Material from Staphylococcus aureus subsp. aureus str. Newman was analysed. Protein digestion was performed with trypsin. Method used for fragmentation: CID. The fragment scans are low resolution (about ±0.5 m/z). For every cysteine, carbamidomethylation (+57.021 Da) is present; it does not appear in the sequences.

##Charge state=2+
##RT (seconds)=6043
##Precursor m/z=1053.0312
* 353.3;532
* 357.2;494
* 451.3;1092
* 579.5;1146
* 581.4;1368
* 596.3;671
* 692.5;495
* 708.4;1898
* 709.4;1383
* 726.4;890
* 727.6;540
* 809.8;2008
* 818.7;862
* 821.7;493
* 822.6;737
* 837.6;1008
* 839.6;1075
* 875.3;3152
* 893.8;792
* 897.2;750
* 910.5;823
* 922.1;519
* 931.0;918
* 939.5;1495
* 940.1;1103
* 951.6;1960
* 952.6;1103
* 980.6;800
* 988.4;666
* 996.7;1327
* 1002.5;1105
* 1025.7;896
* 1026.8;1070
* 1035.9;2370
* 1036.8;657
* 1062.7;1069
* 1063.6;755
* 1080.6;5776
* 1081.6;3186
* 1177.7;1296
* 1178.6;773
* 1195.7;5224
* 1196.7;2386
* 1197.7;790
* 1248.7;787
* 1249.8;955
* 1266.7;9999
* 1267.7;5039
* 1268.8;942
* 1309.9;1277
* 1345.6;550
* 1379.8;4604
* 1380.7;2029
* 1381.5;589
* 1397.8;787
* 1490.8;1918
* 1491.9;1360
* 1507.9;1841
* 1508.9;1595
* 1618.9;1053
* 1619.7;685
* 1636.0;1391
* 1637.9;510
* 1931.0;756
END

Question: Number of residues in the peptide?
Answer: Length: 17 residues.

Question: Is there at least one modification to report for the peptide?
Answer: None.

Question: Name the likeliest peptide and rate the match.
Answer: INELQQLADENEEKYLR
Reliability: 0.99
Could also be: -

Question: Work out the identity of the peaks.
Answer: b3 (357.2), y3 (451.3), y4 (579.5), b5-NH3 (581.4), y5 or b6-H2O (708.4), b6 (726.4), b6 iso1 (727.6), y13²⁺ (818.7), b7-H2O (821.7), b7-NH3 (822.6), y6 (837.6), b7 (839.6), y14²⁺ (875.3), b8 (910.5), y15²⁺ (939.5), y7 (951.6), y7 iso1 (952.6), y16²⁺ (996.7), b9 (1025.7), y8-H2O (1062.7), y8 (1080.6), y8 iso1 (1081.6), y9-H2O (1177.7), y9 (1195.7), y9 iso1 (1196.7), y10-H2O (1248.7), y10 (1266.7), y10 iso1 (1267.7), y11 (1379.8), b12 (1397.8), y12-NH3 (1490.8), y12-NH3 iso1 (1491.9), y12 (1507.9), y12 iso1 (1508.9), y13-NH3 (1618.9), y13-NH3 iso1 (1619.7), y13 (1636.0), b14-NH3 (1637.9), b16 (1931.0)